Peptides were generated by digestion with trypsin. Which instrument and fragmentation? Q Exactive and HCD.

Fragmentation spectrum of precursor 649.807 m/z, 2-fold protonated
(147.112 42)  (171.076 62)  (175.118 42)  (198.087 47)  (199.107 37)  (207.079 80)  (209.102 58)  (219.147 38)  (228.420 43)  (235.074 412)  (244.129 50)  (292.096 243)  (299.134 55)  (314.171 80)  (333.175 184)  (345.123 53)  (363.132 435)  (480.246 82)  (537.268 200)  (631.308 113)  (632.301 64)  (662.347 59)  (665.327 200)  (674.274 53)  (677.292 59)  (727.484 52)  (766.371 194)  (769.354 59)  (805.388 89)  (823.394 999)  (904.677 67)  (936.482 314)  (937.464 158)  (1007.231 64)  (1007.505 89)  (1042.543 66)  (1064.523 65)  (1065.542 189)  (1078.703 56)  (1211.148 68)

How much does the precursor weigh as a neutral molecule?
1297.599 Da, which is the difference m/z − 1.00728 multiplied by 2.

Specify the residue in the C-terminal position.
Lysine (K).

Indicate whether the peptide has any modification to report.
Yes. On the peptide: oxidation on M1.

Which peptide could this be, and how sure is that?
1) M(+15.99)SGAIGTGAGFADK (prob. 99%)

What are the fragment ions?
ion	m/z
y1	147.11
y3	333.18
y4	480.25
y5	537.27
y7	665.33
y8	766.37
y9	823.39
y10	936.48
y11	1007.51
y12	1064.52
b2	235.07
b3	292.10
b4	363.13
y2-H2O	244.13
y9-H2O	805.39
b2-CH4SO	171.08
b4-CH4SO	299.13
b4-H2O	345.12
a2	207.08

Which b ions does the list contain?
b2, b3 and b4.